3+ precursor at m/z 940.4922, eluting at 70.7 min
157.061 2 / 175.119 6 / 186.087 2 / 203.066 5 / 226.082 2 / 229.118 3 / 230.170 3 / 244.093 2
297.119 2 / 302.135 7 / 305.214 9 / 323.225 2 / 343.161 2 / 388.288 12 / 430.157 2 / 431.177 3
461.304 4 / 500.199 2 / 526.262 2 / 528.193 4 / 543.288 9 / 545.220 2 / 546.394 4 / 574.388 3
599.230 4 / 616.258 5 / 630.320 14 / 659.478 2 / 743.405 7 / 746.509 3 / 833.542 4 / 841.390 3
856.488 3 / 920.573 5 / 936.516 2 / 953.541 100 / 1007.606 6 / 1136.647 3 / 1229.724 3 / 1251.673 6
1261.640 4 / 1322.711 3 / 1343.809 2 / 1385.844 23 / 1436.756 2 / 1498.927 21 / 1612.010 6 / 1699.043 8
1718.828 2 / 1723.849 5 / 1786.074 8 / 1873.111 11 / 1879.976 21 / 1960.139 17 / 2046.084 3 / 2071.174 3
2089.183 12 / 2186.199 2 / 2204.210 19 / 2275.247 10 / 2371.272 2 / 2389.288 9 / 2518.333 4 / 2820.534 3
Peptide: SDVENADESSSSILK[+304.2071]PLISPAAER
Certainty: near certain
Chemical formula: C113[13C]7H200N30[15N]2O45
Calculated monoisotopic mass: 2818.4521 Da
Error: +1.0 ppm
Protein: Electrogenic sodium bicarbonate cotransporter 1 (Slc4a4, Q9JI66)
Observed mass: 2818.455 Da
Annotated peaks: y1 = 175.119, int NA = 186.087, b2 = 203.066, int EN-H2O = 226.082, int VE = 229.118, int EN = 244.093, b3 = 302.135, intact tag = 305.214, int VEN = 343.161, int ENAD = 430.157, b4 = 431.177, y5-NH3 = 526.262, b5-NH3 = 528.193, y5 = 543.288, b5 = 545.220, int LK[+304.2071] = 546.394, b6-NH3 = 599.230, b6 = 616.258, y6 = 630.320, int ILK[+304.2071] = 659.478, y7 = 743.405, int SILK[+304.2071] = 746.509, y8 = 856.488, y9-NH3 = 936.516, y9 = 953.541, y10 = 1385.844, y11 = 1498.927, y12 = 1612.010, y13 = 1699.043, y14 = 1786.074, y15 = 1873.111, y16 = 1960.139, y17-H2O = 2071.174, y17 = 2089.183, y18-H2O = 2186.199, y18 = 2204.210, y19 = 2275.247, y20-H2O = 2371.272, y20 = 2389.288, y21 = 2518.333

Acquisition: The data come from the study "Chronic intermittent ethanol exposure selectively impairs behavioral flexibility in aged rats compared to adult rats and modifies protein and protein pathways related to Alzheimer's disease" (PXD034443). The sample was taken from Rattus norvegicus. Digestion protease: trypsin. The peptides were measured on Q Exactive HF.